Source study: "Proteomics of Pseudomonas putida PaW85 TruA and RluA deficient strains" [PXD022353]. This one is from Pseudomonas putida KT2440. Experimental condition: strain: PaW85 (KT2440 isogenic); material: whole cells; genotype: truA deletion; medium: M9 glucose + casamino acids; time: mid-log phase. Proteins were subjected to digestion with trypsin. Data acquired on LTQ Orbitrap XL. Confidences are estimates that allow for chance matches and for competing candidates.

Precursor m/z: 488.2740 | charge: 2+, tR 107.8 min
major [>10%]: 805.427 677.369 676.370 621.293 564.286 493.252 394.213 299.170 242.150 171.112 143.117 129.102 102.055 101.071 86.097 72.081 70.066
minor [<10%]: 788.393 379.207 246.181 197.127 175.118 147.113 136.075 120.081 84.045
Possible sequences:
1. AVQLANFGR, almost certain
PTMs: none
Theoretical neutral mass: 974.5298 Da
Share of listed intensity explained: 79%
Interpreted peaks: 72.081 imm. V, 84.045 imm. Q-NH3, 86.097 imm. L/I, 101.071 imm. Q, 120.081 imm. F, 143.117 a2, 171.112 b2, 175.118 y1, 242.150 internal-QL, 299.170 b3, 379.207 y3, 493.252 y4, 564.286 y5, 677.369 y6, 788.393 y7-NH3, 805.427 y7